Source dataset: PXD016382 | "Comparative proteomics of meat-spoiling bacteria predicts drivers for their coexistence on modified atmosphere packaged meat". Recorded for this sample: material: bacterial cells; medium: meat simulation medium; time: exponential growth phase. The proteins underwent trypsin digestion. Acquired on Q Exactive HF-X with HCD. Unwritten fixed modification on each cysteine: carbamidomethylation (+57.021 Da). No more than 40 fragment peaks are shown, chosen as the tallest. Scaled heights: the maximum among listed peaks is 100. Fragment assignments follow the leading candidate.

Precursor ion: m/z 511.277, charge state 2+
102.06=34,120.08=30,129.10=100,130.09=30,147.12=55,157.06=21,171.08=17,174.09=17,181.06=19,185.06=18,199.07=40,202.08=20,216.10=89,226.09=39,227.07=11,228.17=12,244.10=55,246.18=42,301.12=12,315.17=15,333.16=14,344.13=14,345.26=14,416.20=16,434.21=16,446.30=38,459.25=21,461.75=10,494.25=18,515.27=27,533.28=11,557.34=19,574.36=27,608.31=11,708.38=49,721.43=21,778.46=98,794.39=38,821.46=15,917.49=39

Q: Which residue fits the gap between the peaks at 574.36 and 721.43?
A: Observed difference: 147.07. Matching residue: phenylalanine (F). Residue mass: 147.07.

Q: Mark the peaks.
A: 147.12 [y1]; 246.18 [y2]; 345.26 [y3]; 446.30 [y4]; 574.36 [y5]; 721.43 [y6]; 778.46 [y7]; 244.10 [b2]; 301.12 [b3]; 129.10 [y1-H2O]; 130.09 [y1-NH3]; 228.17 [y2-H2O]; 557.34 [y5-NH3]; 226.09 [b2-H2O]; 227.07 [b2-NH3]; 216.10 [a2]; 333.16 [GFQ internal]; 434.21 [GFQT internal]; 102.06 [imm(E)]; 120.08 [imm(F)]

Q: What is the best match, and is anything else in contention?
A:
  NEGFQTVVK: 0.99

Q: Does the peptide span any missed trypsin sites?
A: None present.

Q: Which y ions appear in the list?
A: y1, y2, y3, y4, y5, y6 and y7.

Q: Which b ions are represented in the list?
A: b2 and b3.